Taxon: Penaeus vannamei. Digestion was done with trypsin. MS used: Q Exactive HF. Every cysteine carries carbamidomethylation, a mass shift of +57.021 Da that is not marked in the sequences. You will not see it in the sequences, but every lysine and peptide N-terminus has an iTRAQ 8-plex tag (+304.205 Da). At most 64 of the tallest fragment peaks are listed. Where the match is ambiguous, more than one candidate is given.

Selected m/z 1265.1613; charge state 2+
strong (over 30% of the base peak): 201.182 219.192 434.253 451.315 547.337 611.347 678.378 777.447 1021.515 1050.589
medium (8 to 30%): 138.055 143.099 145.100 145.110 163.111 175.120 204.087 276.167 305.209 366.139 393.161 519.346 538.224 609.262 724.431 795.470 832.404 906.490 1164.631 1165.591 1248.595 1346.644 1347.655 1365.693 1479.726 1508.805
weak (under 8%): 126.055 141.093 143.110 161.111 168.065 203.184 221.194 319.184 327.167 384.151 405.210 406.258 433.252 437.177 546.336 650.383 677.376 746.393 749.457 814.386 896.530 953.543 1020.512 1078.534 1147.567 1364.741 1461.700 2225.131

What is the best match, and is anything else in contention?
EIMVEDGSTVNPGTAICK
ID confidence: 0.99

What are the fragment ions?
b_1 434.25, y_7 1050.59, b_3 678.38, b_2 547.34, y_2 611.35, b_6 1021.52, b_4 777.45, y_1 451.32, b_11 1479.73, b_5 906.49, y_8 1164.63, y_3 724.43, whole tag 305.21, y_4 795.47, b_9-H2O 1248.60, y_12 1508.81, a_2 519.35, b_10 1365.69, a_3 650.38, y_6 953.54, b_7 1078.53, b_8-H2O 1147.57, b_11-H2O 1461.70, a_1 406.26, internal PGTA 327.17, a_4 749.46, y_10 1364.74, y_12-NH3(2+) 746.39

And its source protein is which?
Dihydrolipoyllysine-residue succinyltransferase component of 2-oxoglutarate dehydrogenase complex, mitochondrial (C7M84_002578, A0A3R7MC33), residues 125 to 142.

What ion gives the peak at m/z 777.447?
m/z 777.447: b_4, the first 4 residues (EIMV), charge 1+.